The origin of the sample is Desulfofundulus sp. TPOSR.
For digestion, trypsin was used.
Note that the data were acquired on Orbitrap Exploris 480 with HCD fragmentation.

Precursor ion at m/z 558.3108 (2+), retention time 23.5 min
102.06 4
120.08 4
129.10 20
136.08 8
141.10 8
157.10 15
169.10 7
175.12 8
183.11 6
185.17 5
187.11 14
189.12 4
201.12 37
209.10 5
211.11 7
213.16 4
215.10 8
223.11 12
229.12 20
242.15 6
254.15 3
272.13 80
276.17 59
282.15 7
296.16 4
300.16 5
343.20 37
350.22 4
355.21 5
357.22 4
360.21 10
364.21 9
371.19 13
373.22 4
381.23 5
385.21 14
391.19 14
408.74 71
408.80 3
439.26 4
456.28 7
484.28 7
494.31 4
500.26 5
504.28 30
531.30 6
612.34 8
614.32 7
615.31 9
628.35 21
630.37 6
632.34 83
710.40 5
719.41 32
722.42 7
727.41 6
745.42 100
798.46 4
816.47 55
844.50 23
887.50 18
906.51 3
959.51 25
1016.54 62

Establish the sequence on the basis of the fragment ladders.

Precursor m/z = 558.3108, charge = 2+, neutral mass = 1114.607 Da.

Starting from water plus a proton (19.018), the y series reads from the C-terminus:
y1 175.12: +156.10 = R
y2 276.17: +101.05 = T
y3 391.19: +115.02 = D
y4 504.28: +113.09 = L/I
y5 632.34: +128.06 = Q
y6 745.42: +113.08 = L/I
y7 844.50: +99.08 = V
y8 959.51: +115.01 = D
y9 1016.54: +57.03 = G
Remainder from the last y ion to MH+: 99.07 = V

b ladder as read from the N-terminus, with a proton (1.007) as the base:
b 157.10: +156.09 = possibly R, or G + V
b 272.13: +115.03 = D
b 371.19: +99.06 = V
b 484.28: +113.09 = L/I
b 612.34: +128.06 = Q

We match the spectrum to VGDVLQIDTR, calculated mass 1114.598 Da. The ladders do not distinguish L from I.

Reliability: 99%
Peak assignments: 129.10 a2; 157.10 b2; 175.12 y1; 185.17 internal VL-28; 187.11 internal DV-28; 201.12 internal ID-28; 213.16 internal VL; 215.10 internal DV; 229.12 internal ID; 242.15 internal LQ; 272.13 b3; 276.17 y2; 343.20 a4; 364.21 y6-18(2+); 371.19 b4; 373.22 y6(2+); 385.21 internal GDVL; 391.19 y3; 456.28 a5; 484.28 b5; 500.26 y9-17(2+); 504.28 y4; 612.34 b6; 614.32 y5-18; 615.31 y5-17; 632.34 y5; 727.41 y6-18; 745.42 y6; 844.50 y7; 959.51 y8; 1016.54 y9